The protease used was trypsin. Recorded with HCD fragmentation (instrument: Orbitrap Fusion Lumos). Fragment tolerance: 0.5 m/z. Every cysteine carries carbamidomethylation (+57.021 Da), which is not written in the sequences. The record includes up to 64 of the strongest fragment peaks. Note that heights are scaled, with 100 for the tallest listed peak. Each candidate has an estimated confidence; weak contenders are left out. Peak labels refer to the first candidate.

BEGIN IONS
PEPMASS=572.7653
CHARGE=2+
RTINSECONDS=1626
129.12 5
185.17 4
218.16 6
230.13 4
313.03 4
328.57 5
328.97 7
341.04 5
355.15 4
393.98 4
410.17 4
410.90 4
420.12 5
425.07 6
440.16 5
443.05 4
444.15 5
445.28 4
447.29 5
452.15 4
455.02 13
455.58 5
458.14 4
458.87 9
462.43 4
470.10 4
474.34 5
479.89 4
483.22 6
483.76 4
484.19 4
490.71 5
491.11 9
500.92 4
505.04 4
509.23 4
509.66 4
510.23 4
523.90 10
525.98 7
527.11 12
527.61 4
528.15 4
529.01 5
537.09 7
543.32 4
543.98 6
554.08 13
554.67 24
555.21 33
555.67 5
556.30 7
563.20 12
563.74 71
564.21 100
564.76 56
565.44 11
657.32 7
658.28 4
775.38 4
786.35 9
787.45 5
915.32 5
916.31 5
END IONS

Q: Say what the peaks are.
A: 129.12: y1-H2O, 218.16: y2, 230.13: b2, 341.04: b3-H2O, 470.10: b4-H2O, 483.22: y4, 564.21: precursor-H2O++, 657.32: y6, 786.35: y7, 787.45: y7 isotope, 915.32: y8

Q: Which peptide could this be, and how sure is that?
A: QTEESSHQAK
Confidence: 95%